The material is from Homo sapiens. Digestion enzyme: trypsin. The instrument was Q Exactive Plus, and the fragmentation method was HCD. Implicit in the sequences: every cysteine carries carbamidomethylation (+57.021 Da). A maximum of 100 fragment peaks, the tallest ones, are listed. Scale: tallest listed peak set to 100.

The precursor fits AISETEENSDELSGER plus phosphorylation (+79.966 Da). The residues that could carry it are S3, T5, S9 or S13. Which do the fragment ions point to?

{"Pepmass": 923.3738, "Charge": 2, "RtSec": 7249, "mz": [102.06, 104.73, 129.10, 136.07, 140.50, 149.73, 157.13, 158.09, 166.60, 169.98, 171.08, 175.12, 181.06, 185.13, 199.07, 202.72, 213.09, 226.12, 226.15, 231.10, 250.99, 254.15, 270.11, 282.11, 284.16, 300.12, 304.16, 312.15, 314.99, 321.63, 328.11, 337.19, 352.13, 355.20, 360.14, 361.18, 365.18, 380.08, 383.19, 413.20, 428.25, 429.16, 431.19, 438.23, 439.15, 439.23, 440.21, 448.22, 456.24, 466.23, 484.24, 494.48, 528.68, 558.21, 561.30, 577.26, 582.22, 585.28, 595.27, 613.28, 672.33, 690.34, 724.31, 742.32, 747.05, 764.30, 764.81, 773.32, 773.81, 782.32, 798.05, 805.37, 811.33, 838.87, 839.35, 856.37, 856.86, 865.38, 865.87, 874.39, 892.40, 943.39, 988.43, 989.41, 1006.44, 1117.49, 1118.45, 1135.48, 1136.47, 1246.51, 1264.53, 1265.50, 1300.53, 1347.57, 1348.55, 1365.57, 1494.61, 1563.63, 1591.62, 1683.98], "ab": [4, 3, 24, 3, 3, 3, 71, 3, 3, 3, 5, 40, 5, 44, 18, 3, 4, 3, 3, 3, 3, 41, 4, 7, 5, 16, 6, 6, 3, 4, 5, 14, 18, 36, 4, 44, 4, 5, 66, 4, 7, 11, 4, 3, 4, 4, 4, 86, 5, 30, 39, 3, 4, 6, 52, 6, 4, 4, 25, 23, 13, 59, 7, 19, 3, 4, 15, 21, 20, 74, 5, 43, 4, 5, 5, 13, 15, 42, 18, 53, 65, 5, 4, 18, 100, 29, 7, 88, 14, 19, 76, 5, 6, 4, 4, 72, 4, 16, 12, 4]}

It is S3, and not T5, that fits b(3) at 352.13, y(12) at 1365.57 and y(13) at 1494.61. The assignment to S3 agrees with y(9) at 1006.44, y(10) at 1135.48 and y(11) at 1264.53, while the assignment to S9 does not. For y(4) at 448.22, y(9) at 1006.44 and y(10) at 1135.48, S3 gives a match and placement on S13 gives none. The location is S3: AIS(ph)ETEENSDELSGER.

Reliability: 0.99
Ion assignments: 175.12 is y(1); 304.16 is y(2); 361.18 is y(3); 448.22 is y(4); 561.30 is y(5); 690.34 is y(6); 805.37 is y(7); 892.40 is y(8); 1006.44 is y(9); 1135.48 is y(10); 1264.53 is y(11); 1365.57 is y(12); 1494.61 is y(13); 185.13 is b(2); 352.13 is b(3); 582.22 is b(5); 158.09 is y(1)-NH3; 431.19 is y(4)-NH3; 672.33 is y(6)-H2O; 988.43 is y(9)-H2O; 989.41 is y(9)-NH3; 1117.49 is y(10)-H2O; 1118.45 is y(10)-NH3; 1246.51 is y(11)-H2O; 1347.57 is y(12)-H2O; 1348.55 is y(12)-NH3; 1563.63 is y(14)-H3PO4; 782.32 is y(14)-H3PO4 2+; 838.87 is y(15)-H3PO4 2+; 254.15 is b(3)-H3PO4; 383.19 is b(4)-H3PO4; 484.24 is b(5)-H3PO4; 613.28 is b(6)-H3PO4; 742.32 is b(7)-H3PO4; 856.37 is b(8)-H3PO4; 943.39 is b(9)-H3PO4; 157.13 is a(2); 874.39 is precursor-H3PO4 2+; 213.09 is int. ET-H2O; 231.10 is int. ET; 360.14 is int. ETE; 102.06 is imm. E